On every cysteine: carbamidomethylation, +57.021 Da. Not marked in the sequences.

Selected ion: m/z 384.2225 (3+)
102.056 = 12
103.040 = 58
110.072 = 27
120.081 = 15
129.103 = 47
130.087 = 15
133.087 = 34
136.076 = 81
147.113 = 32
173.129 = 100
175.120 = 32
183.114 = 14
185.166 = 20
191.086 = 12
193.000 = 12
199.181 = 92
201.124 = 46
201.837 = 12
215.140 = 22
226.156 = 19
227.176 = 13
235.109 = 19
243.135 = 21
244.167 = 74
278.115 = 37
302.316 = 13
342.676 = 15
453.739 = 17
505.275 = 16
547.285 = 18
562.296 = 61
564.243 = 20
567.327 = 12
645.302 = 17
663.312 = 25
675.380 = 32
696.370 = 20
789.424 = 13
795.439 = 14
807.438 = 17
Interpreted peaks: 102.056: Imm-E, 110.072: Imm-H, 129.103: y1-H2O, 130.087: y1-NH3, 147.113: y1, 199.181: a2, 226.156: y2-H2O, 227.176: b2, 244.167: y2, 453.739: y8-H2O(2+), 567.327: y5, 696.370: y6, 795.439: y7
Call: LIEVEHSVPK
Certainty: confident, 99%
Precursor mass error: +5.5 ppm | Intensity explained: 34% | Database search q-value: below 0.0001 | From protein: Insulin like growth factor 2 mRNA binding protein 3 (IGF2BP3, A0AAA9S0Y0) | Location: 94-103 | Species: Bos taurus | Observed mass: 1149.646 Da

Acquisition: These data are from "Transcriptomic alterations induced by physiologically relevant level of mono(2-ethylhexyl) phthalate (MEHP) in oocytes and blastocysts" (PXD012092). Organism(s): Bos taurus. Recorded for this sample: material: in vitro matured oocytes (pool of 200). Digested with trypsin. Instrument | Q Exactive.